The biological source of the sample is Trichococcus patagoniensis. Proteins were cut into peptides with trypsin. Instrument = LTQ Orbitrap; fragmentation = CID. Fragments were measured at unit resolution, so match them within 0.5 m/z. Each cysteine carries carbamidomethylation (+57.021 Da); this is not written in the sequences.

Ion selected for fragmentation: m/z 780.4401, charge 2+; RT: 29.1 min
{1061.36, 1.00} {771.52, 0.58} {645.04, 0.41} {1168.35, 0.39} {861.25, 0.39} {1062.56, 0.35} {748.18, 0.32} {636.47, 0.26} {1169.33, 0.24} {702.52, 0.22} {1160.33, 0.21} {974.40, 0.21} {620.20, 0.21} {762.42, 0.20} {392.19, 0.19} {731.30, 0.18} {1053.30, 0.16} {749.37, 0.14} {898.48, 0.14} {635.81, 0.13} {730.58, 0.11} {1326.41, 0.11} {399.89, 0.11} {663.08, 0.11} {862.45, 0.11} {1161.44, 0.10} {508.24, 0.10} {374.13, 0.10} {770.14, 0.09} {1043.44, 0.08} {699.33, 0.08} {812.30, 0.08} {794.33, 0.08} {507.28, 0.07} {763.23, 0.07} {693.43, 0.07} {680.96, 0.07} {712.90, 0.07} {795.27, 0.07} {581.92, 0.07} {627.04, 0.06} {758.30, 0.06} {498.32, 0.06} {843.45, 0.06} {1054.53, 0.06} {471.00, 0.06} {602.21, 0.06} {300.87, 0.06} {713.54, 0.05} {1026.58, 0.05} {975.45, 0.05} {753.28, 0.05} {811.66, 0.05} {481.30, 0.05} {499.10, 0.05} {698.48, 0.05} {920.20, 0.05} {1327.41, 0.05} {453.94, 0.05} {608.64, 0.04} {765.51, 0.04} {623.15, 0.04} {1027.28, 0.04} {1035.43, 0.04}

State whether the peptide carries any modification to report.
No.

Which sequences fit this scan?
VGDQVSLLKLDGTSK [0.99]

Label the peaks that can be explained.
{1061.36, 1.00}[y10] {771.52, 0.58}[precursor-H2O(2+)] {645.04, 0.41}[y12(2+)] {1168.35, 0.39}[b11] {861.25, 0.39}[y8] {1062.56, 0.35}[y10 iso1] {748.18, 0.32}[y7] {636.47, 0.26}[?] {1169.33, 0.24}[b11 iso1] {702.52, 0.22}[y13(2+)] {1160.33, 0.21}[y11] {974.40, 0.21}[y9] {620.20, 0.21}[y6] {762.42, 0.20}[?] {392.19, 0.19}[y4] {731.30, 0.18}[?] {1053.30, 0.16}[b10] {749.37, 0.14}[y7 iso1] {898.48, 0.14}[?] {635.81, 0.13}[y12-H2O(2+)] {730.58, 0.11}[y14(2+)] {1326.41, 0.11}[b13] {399.89, 0.11}[b4] {663.08, 0.11}[?] {862.45, 0.11}[?] {1161.44, 0.10}[y11 iso1] {508.24, 0.10}[?] {374.13, 0.10}[?] {770.14, 0.09}[?] {1043.44, 0.08}[y10-H2O] {699.33, 0.08}[b7] {812.30, 0.08}[b8] {794.33, 0.08}[b8-H2O] {507.28, 0.07}[?] {763.23, 0.07}[?] {693.43, 0.07}[?] {680.96, 0.07}[?] {712.90, 0.07}[?] {795.27, 0.07}[?] {581.92, 0.07}[?] {627.04, 0.06}[?] {758.30, 0.06}[?] {498.32, 0.06}[?] {843.45, 0.06}[?] {1054.53, 0.06}[?] {471.00, 0.06}[a5] {602.21, 0.06}[y6-H2O] {300.87, 0.06}[?] {713.54, 0.05}[?] {1026.58, 0.05}[?] {975.45, 0.05}[y9 iso1] {753.28, 0.05}[?] {811.66, 0.05}[?] {481.30, 0.05}[?] {499.10, 0.05}[?] {698.48, 0.05}[?] {920.20, 0.05}[?] {1327.41, 0.05}[b13 iso1] {453.94, 0.05}[?] {608.64, 0.04}[?] {765.51, 0.04}[?] {623.15, 0.04}[?] {1027.28, 0.04}[?] {1035.43, 0.04}[b10-H2O]